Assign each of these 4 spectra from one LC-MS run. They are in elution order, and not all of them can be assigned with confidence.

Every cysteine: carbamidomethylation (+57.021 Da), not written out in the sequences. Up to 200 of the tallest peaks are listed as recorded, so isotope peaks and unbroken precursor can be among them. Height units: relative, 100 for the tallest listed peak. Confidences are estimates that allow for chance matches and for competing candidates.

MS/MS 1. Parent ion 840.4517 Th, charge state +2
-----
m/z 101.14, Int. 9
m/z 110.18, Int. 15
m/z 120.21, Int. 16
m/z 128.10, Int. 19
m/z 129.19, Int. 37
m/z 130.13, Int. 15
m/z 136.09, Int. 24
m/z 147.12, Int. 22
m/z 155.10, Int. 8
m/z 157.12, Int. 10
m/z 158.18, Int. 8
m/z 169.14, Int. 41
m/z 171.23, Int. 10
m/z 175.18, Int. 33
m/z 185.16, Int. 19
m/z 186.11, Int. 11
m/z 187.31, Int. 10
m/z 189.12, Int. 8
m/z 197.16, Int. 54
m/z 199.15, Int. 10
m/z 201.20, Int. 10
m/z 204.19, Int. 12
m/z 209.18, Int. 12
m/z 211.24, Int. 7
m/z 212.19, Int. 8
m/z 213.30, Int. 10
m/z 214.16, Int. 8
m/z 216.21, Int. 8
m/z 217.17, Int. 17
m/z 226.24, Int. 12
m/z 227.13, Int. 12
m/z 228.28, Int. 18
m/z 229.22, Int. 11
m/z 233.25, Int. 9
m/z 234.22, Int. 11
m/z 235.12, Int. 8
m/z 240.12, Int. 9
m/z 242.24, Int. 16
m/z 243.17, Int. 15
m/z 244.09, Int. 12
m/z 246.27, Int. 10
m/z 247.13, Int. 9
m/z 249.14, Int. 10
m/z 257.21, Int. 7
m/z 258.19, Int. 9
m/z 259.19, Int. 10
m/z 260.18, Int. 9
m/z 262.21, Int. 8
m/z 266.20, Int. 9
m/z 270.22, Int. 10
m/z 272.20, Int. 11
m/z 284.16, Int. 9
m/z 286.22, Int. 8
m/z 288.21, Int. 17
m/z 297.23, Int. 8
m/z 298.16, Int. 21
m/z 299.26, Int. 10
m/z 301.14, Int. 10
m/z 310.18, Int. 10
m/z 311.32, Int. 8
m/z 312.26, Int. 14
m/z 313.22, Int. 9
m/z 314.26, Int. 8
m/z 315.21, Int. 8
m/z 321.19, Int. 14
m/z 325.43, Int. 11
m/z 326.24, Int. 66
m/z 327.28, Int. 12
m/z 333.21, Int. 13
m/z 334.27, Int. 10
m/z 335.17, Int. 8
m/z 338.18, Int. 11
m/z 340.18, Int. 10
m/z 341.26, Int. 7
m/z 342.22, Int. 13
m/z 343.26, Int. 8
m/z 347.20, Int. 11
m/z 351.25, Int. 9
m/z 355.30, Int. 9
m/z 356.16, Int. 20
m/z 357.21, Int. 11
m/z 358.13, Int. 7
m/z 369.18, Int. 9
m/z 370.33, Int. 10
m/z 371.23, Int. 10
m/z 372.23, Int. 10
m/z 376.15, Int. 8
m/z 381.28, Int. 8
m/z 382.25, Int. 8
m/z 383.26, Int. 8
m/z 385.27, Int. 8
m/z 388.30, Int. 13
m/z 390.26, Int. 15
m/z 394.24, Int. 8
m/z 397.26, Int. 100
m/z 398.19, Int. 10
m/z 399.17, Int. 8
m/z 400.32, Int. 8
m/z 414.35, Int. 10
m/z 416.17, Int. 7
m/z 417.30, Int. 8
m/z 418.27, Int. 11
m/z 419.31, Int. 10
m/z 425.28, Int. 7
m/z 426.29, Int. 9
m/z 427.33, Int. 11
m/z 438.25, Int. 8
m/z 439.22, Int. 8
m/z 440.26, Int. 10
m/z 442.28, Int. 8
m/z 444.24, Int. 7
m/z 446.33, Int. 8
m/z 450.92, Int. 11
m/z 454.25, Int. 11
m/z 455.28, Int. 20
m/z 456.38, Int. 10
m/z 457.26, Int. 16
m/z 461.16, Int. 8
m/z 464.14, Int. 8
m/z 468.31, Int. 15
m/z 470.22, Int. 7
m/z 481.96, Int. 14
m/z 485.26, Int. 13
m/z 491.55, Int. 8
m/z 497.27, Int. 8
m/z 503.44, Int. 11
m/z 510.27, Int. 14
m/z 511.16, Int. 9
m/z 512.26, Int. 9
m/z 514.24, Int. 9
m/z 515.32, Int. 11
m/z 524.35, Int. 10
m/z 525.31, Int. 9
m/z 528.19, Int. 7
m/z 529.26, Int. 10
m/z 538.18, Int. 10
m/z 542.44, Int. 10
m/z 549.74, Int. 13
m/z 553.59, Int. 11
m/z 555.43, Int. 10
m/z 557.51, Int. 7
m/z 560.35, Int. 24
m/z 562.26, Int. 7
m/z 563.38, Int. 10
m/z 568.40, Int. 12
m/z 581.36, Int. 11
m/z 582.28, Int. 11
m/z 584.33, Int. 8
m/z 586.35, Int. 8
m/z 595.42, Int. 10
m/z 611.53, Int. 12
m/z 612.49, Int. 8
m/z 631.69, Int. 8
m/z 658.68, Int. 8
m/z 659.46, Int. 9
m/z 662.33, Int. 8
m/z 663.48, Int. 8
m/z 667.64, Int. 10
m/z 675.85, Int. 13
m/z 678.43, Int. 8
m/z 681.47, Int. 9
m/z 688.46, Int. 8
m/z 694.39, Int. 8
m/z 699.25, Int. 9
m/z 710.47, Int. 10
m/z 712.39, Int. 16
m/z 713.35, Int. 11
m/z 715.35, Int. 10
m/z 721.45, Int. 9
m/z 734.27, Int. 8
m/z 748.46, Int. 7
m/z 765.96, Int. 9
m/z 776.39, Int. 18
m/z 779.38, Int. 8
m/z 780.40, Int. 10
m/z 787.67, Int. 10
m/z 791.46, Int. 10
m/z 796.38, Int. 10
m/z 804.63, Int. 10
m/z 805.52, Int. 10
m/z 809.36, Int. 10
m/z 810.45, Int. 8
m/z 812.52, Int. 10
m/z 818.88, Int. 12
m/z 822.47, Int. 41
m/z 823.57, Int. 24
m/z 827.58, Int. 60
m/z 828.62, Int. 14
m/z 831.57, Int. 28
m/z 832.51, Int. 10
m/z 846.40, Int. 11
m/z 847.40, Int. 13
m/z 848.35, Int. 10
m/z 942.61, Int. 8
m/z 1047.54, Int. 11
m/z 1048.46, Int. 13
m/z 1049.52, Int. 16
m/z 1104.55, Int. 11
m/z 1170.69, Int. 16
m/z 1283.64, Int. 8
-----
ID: [+26.0157]-VAEAINNDPAVGDKLK (prob. 90%)
Modifications: an acetaldehyde adduct on the N-terminus
Theoretical neutral mass: 1678.8890 Da
Precursor mass error: -0.1 ppm
Share of listed intensity explained: 24%
Fragment ions: 397.26 b4, 326.24 b3, 827.58 y8, 197.16 b2, 169.14 a2, 129.19 y1-18, 831.57 precursor-18^2+, 560.35 y5, 147.12 y1, 298.16 a3, 242.24 y2-18, 1170.69 y11, 828.62 y8 M+1, 510.27 b5, 388.30 y3, 503.44 y4, 370.33 y3-18, 398.19 b4 M+1, 659.46 y6, 260.18 y2, 721.45 b7-17, 1283.64 y12, 942.61 y9

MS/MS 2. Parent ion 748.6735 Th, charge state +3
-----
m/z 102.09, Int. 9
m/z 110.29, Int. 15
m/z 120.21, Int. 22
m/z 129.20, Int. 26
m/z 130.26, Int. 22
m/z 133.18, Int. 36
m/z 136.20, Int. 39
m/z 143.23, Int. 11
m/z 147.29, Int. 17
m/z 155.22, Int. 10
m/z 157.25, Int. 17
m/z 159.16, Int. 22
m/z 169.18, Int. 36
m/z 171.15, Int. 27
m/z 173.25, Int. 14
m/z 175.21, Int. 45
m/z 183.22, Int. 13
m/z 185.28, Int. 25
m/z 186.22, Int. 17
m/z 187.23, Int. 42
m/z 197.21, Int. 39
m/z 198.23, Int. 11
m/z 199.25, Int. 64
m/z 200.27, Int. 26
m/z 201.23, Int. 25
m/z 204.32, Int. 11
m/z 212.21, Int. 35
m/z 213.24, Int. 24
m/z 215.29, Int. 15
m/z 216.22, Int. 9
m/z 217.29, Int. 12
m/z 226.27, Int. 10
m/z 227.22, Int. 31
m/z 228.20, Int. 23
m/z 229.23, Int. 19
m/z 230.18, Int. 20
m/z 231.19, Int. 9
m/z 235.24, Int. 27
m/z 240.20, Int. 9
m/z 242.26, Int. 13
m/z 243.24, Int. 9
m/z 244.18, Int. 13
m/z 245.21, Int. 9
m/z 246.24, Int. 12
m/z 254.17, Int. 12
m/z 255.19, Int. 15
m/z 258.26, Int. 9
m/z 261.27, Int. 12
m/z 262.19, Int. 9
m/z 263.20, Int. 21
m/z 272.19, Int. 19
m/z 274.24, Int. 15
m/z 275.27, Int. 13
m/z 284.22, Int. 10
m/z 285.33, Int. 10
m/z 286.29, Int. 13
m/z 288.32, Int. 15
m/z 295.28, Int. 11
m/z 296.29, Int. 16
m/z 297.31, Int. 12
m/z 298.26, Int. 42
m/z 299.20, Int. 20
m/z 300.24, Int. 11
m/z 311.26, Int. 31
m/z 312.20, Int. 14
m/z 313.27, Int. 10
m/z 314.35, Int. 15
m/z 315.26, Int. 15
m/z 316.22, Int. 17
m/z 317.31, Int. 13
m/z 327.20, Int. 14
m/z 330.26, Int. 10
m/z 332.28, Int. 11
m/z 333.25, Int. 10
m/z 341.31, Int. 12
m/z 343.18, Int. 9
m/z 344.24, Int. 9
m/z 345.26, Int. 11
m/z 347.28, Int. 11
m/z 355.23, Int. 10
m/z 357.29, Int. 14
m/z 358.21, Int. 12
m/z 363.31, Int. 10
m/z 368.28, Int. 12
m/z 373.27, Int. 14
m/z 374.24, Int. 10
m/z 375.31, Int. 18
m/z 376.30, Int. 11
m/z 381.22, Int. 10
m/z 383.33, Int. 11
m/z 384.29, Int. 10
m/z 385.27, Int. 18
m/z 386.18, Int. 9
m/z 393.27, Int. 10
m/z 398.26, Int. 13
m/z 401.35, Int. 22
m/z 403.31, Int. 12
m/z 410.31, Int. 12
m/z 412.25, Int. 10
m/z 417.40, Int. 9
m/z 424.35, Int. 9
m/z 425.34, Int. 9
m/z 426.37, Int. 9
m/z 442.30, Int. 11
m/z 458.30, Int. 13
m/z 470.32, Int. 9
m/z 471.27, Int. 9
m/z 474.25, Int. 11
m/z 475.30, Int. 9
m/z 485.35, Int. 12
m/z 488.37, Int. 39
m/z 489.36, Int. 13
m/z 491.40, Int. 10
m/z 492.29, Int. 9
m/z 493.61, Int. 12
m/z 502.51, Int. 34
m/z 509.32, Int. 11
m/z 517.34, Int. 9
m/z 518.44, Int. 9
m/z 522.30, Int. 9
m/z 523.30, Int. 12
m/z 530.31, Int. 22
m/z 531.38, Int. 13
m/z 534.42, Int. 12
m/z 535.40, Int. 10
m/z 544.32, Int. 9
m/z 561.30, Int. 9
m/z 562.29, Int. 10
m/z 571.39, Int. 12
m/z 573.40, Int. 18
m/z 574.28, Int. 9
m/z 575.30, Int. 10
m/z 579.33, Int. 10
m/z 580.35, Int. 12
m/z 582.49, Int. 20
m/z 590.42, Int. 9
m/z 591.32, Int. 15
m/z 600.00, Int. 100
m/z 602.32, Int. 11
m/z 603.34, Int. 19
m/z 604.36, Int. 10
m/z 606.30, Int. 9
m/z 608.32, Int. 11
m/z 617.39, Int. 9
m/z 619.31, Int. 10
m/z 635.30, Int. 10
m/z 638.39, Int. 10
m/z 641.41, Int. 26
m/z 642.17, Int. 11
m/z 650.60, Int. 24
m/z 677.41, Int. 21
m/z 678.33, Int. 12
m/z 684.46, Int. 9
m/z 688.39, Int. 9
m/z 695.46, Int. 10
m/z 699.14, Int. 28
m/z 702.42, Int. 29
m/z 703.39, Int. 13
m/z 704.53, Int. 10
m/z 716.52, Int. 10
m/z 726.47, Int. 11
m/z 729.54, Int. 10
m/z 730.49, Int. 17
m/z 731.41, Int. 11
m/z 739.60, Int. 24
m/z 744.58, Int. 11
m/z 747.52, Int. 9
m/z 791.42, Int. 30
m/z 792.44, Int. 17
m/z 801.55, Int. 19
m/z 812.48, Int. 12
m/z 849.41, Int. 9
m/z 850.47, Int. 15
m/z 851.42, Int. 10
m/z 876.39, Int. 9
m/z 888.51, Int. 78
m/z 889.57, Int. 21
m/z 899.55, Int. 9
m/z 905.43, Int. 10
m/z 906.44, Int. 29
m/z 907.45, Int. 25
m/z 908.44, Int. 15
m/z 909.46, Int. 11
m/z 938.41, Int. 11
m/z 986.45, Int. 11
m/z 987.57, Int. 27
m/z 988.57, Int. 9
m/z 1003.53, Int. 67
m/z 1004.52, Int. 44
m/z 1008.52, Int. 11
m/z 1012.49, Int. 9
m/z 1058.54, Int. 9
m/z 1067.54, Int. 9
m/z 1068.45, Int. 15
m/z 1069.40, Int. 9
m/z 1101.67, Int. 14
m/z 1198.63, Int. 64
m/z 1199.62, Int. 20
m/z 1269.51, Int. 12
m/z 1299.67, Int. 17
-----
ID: VYTQSWEGECPDNFELIR as its M+1 isotope (prob. 98%)
Modifications: only the fixed ones
Theoretical neutral mass: 2242.0001 Da
Share of listed intensity explained: 15%
Fragment ions: 1003.53 y8, 175.21 y1, 1004.52 y8 M+1, 136.20 immonium Y, 502.51 y8^2+, 791.42 y6, 906.44 y7, 159.16 immonium W, 530.31 y4, 401.35 y3, 120.21 immonium F, 677.41 y5, 263.20 b2, 582.49 y9^2+, 792.44 y6 M+1, 288.32 y2, 678.33 y5 M+1, 579.33 b5, 876.39 y14^2+ or b7-18

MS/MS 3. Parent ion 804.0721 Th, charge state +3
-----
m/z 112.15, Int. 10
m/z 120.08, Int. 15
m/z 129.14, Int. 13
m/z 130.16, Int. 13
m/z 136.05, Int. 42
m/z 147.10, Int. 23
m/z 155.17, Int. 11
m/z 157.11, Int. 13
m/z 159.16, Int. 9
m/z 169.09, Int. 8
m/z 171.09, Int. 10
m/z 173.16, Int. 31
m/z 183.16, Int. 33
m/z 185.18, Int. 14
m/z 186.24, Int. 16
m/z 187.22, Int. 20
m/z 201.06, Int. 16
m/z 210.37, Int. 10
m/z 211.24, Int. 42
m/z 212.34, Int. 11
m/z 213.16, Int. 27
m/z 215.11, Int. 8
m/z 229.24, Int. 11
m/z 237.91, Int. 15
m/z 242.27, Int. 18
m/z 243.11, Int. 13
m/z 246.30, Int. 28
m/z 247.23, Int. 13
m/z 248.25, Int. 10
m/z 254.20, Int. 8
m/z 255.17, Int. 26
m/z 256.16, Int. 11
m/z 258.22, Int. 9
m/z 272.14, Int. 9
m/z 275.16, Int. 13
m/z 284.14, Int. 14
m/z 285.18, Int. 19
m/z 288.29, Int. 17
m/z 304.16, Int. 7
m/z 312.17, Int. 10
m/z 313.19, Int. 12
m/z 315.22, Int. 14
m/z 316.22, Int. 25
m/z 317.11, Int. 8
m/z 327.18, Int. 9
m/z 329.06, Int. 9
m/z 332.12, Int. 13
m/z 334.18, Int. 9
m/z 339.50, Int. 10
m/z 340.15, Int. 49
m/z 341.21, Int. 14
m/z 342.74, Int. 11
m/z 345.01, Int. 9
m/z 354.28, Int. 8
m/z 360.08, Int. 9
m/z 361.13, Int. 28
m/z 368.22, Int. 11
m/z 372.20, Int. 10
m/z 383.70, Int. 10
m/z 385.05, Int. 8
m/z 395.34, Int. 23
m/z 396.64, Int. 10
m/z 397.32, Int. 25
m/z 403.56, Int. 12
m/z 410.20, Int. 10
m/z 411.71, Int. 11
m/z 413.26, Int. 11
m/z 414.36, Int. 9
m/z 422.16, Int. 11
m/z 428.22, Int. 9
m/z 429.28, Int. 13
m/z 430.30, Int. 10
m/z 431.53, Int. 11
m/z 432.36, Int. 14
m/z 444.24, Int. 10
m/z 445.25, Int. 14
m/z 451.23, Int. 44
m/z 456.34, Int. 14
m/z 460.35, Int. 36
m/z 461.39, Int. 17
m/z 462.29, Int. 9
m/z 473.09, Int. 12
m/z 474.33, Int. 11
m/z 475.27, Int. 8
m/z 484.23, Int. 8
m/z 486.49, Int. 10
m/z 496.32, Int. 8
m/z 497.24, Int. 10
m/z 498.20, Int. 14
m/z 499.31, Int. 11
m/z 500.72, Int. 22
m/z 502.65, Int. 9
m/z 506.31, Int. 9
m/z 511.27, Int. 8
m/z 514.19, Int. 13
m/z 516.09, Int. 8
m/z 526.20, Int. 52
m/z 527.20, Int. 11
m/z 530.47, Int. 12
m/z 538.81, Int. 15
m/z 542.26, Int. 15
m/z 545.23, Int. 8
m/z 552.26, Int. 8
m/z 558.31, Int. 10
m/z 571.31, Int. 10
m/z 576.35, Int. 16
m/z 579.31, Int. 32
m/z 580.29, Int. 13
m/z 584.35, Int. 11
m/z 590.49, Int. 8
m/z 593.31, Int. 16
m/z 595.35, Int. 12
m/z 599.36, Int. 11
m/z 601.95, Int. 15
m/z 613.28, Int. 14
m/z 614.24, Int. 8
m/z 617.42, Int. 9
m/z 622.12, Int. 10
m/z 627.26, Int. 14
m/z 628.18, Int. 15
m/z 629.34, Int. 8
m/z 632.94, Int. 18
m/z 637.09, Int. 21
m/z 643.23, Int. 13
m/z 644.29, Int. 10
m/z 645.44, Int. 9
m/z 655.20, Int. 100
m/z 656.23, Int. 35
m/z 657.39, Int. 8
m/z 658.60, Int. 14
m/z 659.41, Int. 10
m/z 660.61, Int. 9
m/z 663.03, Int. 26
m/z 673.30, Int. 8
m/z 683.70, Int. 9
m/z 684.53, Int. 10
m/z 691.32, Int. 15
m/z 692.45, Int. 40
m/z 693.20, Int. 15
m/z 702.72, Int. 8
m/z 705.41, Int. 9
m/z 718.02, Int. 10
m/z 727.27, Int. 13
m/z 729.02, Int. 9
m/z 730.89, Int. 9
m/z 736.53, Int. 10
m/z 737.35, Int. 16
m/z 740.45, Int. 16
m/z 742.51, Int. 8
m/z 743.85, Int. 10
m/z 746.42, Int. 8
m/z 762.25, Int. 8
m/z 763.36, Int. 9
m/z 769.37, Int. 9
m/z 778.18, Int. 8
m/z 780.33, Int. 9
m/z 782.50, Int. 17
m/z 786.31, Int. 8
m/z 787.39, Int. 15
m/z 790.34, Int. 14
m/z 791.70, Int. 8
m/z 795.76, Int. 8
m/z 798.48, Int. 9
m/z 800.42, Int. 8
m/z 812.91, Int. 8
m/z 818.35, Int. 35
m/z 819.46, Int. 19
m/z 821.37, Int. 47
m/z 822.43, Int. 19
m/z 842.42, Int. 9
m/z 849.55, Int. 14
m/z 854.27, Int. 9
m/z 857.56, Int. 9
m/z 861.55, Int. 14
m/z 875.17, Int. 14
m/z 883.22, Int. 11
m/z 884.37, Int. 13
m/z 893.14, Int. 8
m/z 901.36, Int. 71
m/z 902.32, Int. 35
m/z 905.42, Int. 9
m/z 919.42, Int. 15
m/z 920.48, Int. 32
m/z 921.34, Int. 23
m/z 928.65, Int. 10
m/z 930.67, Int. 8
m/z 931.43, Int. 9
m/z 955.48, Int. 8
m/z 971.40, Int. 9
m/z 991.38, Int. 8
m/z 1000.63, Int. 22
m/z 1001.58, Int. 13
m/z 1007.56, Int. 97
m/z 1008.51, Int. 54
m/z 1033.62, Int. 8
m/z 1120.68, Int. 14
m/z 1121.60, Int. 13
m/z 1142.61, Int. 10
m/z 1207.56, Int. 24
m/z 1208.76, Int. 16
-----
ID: [+26.0157]-LAEGEEYTVGQSISVELFADVK (prob. 90%)
Modifications: an acetaldehyde adduct on the N-terminus
Theoretical neutral mass: 2409.1951 Da
Precursor mass error: -0.3 ppm
Share of listed intensity explained: 35%
Fragment ions: 655.20 b6, 1007.56 y9, 901.36 b8-18, 1008.51 y9 M+1, 526.20 b5, 340.15 b3, 821.37 y7, 211.24 b2, 136.05 immonium Y, 692.45 y6, 818.35 b7, 902.32 b8-18 M+1, 656.23 b6 M+1, 183.16 a2, 920.48 y8, 579.31 y5, 246.30 y2, 361.13 y3, 397.32 b4, 1207.56 y11, 147.10 y1, 921.34 y8 M+1, 819.46 b7 M+1, 822.43 y7 M+1, 1208.76 y11 M+1, 120.08 immonium F, 919.42 b8, 432.36 y4, 1120.68 y10, 580.29 y5 M+1, 527.20 b5 M+1, 702.72 b13^2+

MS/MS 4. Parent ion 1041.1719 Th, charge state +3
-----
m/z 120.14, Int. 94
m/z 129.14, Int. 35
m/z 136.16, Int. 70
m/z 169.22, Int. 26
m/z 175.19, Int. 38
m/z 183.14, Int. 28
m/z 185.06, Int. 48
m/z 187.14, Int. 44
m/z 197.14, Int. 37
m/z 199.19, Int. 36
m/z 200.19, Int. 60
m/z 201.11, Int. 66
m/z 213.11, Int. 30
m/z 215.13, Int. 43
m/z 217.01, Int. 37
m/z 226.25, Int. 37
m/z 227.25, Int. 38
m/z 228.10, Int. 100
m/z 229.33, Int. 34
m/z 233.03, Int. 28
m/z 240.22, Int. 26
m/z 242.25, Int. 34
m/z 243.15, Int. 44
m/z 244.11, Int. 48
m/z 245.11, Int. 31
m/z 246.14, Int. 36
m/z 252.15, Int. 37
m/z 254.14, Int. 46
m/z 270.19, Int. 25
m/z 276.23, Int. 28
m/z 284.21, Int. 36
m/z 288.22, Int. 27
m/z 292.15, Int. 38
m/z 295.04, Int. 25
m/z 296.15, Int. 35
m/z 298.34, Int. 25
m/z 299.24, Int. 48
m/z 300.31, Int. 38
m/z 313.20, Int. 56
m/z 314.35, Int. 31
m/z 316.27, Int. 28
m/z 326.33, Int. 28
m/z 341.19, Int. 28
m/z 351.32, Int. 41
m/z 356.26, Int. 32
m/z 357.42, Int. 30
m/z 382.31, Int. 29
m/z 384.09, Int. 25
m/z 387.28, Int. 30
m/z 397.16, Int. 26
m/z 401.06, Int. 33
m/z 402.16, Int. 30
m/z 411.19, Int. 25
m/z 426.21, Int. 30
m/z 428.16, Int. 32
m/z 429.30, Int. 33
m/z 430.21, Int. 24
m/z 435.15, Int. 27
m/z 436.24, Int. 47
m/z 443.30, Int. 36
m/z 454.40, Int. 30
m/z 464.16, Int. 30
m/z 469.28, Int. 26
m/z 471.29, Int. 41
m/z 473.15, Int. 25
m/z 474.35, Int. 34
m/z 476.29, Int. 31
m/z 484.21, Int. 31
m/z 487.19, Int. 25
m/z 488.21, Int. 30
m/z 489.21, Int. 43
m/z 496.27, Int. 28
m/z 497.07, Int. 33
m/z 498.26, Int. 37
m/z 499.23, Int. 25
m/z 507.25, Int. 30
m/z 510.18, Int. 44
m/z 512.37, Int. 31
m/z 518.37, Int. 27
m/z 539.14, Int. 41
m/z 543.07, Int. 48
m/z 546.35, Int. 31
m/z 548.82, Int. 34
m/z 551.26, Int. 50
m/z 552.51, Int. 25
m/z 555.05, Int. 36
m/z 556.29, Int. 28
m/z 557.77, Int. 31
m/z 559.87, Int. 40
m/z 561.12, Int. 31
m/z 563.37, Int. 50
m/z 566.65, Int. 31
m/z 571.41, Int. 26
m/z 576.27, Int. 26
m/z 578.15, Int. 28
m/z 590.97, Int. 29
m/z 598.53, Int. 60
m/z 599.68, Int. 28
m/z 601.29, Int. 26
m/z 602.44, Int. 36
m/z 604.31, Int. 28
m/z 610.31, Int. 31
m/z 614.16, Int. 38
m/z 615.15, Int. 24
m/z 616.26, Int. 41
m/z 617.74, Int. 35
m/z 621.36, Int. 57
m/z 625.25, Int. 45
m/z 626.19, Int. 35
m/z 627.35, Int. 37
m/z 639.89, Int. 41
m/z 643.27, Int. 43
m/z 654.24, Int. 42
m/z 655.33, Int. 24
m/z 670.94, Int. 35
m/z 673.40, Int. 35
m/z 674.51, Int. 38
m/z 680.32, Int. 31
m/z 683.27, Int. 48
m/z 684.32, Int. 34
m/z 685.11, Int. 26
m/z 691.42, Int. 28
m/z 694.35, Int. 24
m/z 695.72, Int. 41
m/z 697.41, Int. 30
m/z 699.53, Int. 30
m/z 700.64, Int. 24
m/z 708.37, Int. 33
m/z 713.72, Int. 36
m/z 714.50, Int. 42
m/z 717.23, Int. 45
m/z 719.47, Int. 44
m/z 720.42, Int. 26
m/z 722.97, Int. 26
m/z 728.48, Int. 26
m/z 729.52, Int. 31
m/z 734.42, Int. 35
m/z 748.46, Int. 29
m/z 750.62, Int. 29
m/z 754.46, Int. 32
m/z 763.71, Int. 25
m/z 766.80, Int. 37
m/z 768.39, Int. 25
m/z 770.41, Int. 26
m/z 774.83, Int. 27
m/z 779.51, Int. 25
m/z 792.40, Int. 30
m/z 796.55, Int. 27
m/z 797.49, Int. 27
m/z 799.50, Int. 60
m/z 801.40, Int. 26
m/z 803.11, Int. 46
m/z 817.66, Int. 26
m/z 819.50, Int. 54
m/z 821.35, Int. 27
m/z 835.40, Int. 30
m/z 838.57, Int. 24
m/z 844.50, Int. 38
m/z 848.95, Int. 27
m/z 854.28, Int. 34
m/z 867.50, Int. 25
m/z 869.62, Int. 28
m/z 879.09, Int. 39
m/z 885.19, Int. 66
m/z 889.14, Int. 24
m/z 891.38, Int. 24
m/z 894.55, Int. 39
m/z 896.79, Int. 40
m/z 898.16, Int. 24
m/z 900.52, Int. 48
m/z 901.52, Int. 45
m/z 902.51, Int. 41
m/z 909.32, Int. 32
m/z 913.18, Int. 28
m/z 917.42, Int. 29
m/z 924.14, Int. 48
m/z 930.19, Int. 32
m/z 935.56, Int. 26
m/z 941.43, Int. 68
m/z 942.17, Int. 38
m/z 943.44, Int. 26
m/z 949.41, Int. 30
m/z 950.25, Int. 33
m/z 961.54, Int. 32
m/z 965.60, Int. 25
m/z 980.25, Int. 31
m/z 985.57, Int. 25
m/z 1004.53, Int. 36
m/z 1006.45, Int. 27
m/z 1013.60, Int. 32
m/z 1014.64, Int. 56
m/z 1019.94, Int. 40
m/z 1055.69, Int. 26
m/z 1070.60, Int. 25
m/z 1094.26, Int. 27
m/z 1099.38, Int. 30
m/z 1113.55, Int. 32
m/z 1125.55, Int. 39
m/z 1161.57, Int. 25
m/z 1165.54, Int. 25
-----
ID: unassigned

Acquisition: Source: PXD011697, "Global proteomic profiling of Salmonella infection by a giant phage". Origin (species): Salmonella phage SPN3US. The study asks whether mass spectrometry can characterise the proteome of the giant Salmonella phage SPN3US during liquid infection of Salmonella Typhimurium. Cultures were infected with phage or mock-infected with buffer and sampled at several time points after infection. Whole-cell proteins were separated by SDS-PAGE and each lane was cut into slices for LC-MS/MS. Conditions of this sample: material: cells; medium: M9CA medium with glucose. Peptides were generated by digestion with trypsin. Instrument | Orbitrap Fusion Lumos. The fragment scans are low resolution (about ±0.5 m/z).